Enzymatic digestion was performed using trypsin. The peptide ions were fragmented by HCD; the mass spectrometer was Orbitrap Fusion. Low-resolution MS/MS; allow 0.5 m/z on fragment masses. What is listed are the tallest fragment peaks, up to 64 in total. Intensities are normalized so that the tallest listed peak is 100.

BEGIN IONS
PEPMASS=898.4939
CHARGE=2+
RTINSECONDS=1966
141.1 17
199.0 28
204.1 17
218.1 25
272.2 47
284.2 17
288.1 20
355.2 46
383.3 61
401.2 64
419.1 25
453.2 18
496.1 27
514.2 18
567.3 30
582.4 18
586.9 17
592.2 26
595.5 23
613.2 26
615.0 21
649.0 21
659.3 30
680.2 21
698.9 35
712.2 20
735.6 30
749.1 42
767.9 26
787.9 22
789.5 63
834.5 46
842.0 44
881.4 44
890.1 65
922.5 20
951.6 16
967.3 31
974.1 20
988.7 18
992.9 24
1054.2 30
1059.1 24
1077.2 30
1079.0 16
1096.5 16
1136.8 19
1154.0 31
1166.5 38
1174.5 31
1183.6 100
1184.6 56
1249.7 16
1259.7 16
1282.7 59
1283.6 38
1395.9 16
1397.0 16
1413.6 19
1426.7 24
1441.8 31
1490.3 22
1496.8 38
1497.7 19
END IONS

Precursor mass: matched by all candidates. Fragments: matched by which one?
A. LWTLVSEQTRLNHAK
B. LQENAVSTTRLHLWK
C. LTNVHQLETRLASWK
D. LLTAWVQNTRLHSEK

LWTLVSEQTRLNHAK, labeled A. b and y ion matches: 17 for A, 2 for B, 2 for C and 6 for D.

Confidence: very strong
Fragment assignments: y2 at 218.1 | y3 at 355.2 | y5 at 582.4 | y9 at 1096.5 | y10 at 1183.6 | y11 at 1282.7 | y12 at 1395.9 | y13 at 1496.8 | y13++ at 749.1 | y14++ at 842.0 | b3 at 401.2 | b4 at 514.2 | b12 at 1441.8 | b3-H2O at 383.3 | b5-H2O at 595.5 | a2 at 272.2 | y10 isotope at 1184.6 | y11 isotope at 1283.6 | y12 isotope at 1397.0 | y13 isotope at 1497.7